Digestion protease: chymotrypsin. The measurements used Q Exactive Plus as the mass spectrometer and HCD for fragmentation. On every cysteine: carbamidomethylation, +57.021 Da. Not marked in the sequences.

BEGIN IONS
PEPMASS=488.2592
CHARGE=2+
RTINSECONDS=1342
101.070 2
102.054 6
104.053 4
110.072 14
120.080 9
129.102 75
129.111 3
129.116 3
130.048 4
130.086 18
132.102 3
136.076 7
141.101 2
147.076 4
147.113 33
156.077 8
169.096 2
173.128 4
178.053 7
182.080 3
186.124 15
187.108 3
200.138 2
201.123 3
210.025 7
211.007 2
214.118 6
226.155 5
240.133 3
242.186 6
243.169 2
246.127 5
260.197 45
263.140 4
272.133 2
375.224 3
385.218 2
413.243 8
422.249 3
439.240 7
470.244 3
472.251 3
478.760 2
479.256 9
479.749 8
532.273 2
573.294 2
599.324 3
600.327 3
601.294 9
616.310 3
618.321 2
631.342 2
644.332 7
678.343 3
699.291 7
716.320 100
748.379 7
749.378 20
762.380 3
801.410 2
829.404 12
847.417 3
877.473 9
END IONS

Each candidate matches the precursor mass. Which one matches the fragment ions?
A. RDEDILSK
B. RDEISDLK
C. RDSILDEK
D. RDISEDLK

D: RDISEDLK.

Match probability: 99%
Identified fragments:
716.320	b6
129.102	y1-H2O
260.197	y2
147.113	y1
130.086	y1-NH3
829.404	b7
479.256	precursor-H2O 2+
601.294	b5
479.749	precursor-NH3 2+
699.291	b6-NH3
242.186	y2-H2O
102.054	imm(E)
173.128	int. IS-CO
201.123	int. IS
375.224	y3
129.116	a1
472.251	b4
272.133	b2
801.410	a7
573.294	a5
243.169	y2-NH3
385.218	b3